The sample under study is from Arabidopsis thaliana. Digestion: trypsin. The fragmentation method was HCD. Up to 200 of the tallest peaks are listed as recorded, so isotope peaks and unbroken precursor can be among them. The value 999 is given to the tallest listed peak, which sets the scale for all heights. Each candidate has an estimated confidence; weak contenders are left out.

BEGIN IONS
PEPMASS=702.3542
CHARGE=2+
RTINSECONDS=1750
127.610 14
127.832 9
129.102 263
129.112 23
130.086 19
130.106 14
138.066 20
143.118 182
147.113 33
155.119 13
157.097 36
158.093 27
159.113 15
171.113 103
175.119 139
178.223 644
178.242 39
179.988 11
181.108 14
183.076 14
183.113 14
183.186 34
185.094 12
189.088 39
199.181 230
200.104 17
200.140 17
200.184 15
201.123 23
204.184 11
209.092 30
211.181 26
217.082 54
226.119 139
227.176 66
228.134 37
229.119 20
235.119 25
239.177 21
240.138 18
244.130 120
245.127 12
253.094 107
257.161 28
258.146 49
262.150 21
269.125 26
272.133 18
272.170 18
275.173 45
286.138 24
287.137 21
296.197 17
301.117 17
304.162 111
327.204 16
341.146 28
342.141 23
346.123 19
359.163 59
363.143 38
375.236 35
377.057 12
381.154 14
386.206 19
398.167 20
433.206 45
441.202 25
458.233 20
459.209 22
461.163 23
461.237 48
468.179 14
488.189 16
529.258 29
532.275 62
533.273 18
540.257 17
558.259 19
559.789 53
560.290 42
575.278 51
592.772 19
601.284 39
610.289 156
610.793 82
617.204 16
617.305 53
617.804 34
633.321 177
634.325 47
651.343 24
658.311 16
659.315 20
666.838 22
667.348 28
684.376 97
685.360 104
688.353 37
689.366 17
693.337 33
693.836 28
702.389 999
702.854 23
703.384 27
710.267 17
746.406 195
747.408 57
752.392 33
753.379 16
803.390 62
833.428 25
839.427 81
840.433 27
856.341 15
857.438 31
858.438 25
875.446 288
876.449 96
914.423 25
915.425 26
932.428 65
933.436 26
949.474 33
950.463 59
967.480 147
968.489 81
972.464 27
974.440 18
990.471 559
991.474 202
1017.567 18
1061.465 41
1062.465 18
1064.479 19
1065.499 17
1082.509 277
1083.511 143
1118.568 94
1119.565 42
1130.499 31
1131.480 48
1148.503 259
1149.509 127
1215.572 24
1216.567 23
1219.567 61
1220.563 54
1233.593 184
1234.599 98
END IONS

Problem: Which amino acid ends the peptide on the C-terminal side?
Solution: Arginine (R).

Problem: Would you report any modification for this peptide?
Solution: No modification to report.

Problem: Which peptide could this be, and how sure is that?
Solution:
#1 AVDKDELTVEER (0.99)

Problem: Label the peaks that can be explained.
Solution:
* 129.112 = Imm-R
* 143.118 = a2
* 158.093 = y1-NH3
* 171.113 = b2
* 175.119 = y1
* 258.146 = a3
* 286.138 = b3
* 287.137 = y2-NH3
* 304.162 = y2
* 433.206 = y3
* 459.209 = int(DELT)
* 529.258 = b5
* 532.275 = y4
* 533.273 = y4 iso1
* 559.789 = y9++
* 560.290 = y9++ iso1
* 617.305 = y10++
* 617.804 = y10++ iso1
* 633.321 = y5
* 634.325 = y5 iso1
* 658.311 = b6
* 666.838 = y11++
* 746.406 = y6
* 747.408 = y6 iso1
* 753.379 = b7-H2O
* 857.438 = y7-H2O
* 858.438 = y7-H2O iso1
* 875.446 = y7
* 876.449 = y7 iso1
* 972.464 = y8-H2O
* 990.471 = y8
* 991.474 = y8 iso1
* 1118.568 = y9
* 1119.565 = y9 iso1
* 1215.572 = y10-H2O
* 1216.567 = y10-H2O iso1
* 1233.593 = y10
* 1234.599 = y10 iso1
Another precursor seems to contribute: SPHDQSTFEISR/2 at m/z 702.33, with b2 185.094, y2 262.150, y3 375.236, y5 651.343, y6 752.392, y7 839.427, y8 967.480, y9 1082.509, y10 1219.567